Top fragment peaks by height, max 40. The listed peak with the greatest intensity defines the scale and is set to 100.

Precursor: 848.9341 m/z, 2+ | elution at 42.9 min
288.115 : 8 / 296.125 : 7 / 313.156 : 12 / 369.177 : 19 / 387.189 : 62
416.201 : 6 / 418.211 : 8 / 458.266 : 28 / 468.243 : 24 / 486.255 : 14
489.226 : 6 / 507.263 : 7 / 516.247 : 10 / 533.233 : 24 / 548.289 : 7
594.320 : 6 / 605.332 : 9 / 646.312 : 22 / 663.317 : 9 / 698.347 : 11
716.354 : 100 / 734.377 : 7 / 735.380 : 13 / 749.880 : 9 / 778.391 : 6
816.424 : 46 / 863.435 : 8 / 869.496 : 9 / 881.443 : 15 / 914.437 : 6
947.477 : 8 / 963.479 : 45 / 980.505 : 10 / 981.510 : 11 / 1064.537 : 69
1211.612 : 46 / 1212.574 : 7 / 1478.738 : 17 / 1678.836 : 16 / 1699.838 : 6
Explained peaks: 716.354 (b7-H2O) | 1064.537 (y9) | 387.189 (b4) | 1211.612 (y10) | 816.424 (y7) | 963.479 (y8) | 458.266 (a5) | 533.233 (y4) | 468.243 (b5-H2O) | 646.312 (y5) | 369.177 (b4-H2O) | 1478.738 (y13-H2O) | 881.443 (b8) | 486.255 (b5) | 981.510 (b9 isotope) | 980.505 (b9) | 863.435 (b8-H2O) | 418.211 (y3) | 734.377 (b7)
Proposed peptide: VTEGVFTFVAIDENR
Match confidence: near certain, 99%
Calculated monoisotopic mass: 1695.8468 Da
Error: +4.0 ppm
Cleavages seen: 9 of 14
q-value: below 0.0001
Order not shown by the fragments: V1-G4, E13-R15

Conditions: The sample was obtained from Caulobacter vibrioides NA1000. The sample: strain: NA1000; material: whole cells. The protein sample was treated with trypsin for digestion. Spectrometer: timsTOF Pro.